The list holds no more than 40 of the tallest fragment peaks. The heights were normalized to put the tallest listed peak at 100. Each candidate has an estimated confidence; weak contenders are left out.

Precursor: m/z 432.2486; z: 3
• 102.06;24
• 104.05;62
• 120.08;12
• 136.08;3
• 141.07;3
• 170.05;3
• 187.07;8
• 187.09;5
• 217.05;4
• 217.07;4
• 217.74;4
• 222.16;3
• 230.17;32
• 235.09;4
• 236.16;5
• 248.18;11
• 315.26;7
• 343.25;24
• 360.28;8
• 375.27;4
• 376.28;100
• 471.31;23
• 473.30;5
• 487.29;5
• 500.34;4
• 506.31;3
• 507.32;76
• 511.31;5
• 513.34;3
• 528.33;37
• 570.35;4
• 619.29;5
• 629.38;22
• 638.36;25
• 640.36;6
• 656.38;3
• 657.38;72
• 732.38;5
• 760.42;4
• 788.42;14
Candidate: (+229.16)-LQGEMMK(+229.16), very high
Precursor mass error: +3.8 ppm | Explained intensity: 84% | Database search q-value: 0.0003
Fragment matches: 376.28 = y1, 507.32 = y2, 638.36 = y3, 343.25 = b1, 471.31 = b2, 528.33 = b3, 657.38 = b4, 788.42 = b5, 511.31 = b3-NH3, 640.36 = b4-NH3, 315.26 = a1, 500.34 = a3, 629.38 = a4, 760.42 = a5, 187.07 = internal GE, 102.06 = imm(E), 104.05 = imm(M), 230.17 = cleaved tag

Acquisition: Material from Rattus norvegicus was analysed. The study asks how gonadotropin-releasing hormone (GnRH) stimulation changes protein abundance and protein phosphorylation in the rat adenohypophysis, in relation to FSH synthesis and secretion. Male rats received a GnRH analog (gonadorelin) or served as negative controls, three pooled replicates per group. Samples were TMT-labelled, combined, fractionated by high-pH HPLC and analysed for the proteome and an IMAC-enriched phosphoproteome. Recorded for this sample: material: adenohypophysis; multiplexed conditions: negative control and GnRH (gonadorelin) treated. The protein sample was treated with trypsin for digestion. MS/MS on Q Exactive HF, fragmentation by HCD.